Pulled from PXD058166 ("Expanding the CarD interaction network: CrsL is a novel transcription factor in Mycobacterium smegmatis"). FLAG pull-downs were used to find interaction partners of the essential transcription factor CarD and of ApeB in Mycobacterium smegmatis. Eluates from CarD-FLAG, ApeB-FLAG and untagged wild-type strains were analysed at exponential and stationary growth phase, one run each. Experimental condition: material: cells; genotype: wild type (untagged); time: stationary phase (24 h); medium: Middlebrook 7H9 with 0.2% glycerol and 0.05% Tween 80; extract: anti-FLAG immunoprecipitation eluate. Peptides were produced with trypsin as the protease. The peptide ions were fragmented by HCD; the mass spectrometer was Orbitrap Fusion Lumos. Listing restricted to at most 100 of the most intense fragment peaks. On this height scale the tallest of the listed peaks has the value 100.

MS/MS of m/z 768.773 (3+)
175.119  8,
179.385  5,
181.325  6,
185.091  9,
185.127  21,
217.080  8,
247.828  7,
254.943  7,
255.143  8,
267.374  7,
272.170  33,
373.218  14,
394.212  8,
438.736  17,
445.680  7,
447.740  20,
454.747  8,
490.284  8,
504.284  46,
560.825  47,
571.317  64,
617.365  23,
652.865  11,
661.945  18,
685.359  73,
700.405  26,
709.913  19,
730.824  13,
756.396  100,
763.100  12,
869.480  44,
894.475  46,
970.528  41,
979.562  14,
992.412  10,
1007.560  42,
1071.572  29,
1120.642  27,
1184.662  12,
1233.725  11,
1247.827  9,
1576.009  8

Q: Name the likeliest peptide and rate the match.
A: VRPGAAPSSAILLTTLANPTTPR
Posterior probability: 99%
Other candidates: nothing close

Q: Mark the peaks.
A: 175.119 y1, 185.091 PS internal, 185.127 AI internal, 255.143 y2-NH3, 272.170 y2, 373.218 y3, 438.736 b10-H2O^2+, 447.740 b10^2+, 504.284 b11^2+, 560.825 b12^2+, 571.317 y5, 617.365 b13^2+, 685.359 y6, 756.396 y7, 763.100 p-NH3^3+, 869.480 y8, 894.475 b10, 970.528 y9, 979.562 a11, 1007.560 b11, 1071.572 y10, 1120.642 b12, 1184.662 y11, 1233.725 b13

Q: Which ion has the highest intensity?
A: m/z 756.396 is labelled y7, which refers to the last 7 residues (ANPTTPR), charge 1+.